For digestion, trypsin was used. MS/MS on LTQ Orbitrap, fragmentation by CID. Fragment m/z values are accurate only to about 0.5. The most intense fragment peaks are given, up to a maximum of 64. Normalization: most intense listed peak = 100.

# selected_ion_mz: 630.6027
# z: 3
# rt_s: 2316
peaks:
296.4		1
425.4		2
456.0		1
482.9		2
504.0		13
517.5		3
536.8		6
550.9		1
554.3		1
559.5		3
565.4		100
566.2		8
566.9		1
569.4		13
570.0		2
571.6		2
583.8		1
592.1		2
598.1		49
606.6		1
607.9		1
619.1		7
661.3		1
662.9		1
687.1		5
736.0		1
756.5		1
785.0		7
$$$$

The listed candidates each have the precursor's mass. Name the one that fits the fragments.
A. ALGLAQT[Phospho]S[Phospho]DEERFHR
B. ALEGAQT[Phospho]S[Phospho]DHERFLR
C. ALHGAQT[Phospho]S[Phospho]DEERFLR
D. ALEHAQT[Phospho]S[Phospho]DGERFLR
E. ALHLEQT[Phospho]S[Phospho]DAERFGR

Answer: C, ALHGAQT[Phospho]S[Phospho]DEERFLR. Compare the matched b and y ions: 1 for A, 2 for B, 6 for C, 1 for D and 3 for E.

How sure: confident
Fragment ions:
parent-H3PO4^3 598.1
y13^3 569.4
y8^2 566.2
y12^2 785.0
b10-H3PO4^2 536.8
y8-H3PO4^2 517.5
y6^2 425.4
b7-H3PO4 661.3